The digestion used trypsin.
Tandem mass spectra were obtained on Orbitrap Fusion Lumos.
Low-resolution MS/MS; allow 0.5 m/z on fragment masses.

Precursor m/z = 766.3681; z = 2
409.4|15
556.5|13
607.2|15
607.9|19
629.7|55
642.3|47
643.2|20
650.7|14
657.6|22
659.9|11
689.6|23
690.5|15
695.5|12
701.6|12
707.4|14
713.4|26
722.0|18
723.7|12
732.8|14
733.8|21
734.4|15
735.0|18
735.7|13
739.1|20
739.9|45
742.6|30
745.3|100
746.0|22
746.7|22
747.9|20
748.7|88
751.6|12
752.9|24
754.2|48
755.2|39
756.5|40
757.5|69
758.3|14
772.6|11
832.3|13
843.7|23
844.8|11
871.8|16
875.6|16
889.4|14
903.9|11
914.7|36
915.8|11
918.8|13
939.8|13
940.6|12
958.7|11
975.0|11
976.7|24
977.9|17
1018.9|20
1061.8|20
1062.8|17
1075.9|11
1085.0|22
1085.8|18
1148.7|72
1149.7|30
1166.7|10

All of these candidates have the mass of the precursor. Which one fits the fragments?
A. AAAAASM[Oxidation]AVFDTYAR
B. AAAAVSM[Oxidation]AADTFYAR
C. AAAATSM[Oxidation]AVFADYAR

B = AAAAVSM[Oxidation]AADTFYAR.

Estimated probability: 99%
Labelled peaks: y3 at 409.4, y4 at 556.5, y5 at 657.6, b8 at 689.6, b9-H2O at 742.6, parent-H2O++ at 757.5, y6 at 772.6, y7 at 843.7, y7 M+1 at 844.8, b10 at 875.6, y8 at 914.7, y8 M+1 at 915.8, b11-H2O at 958.7, b11 at 976.7, b11 M+1 at 977.9, y9 at 1061.8, y9 M+1 at 1062.8, y10 at 1148.7, y10 M+1 at 1149.7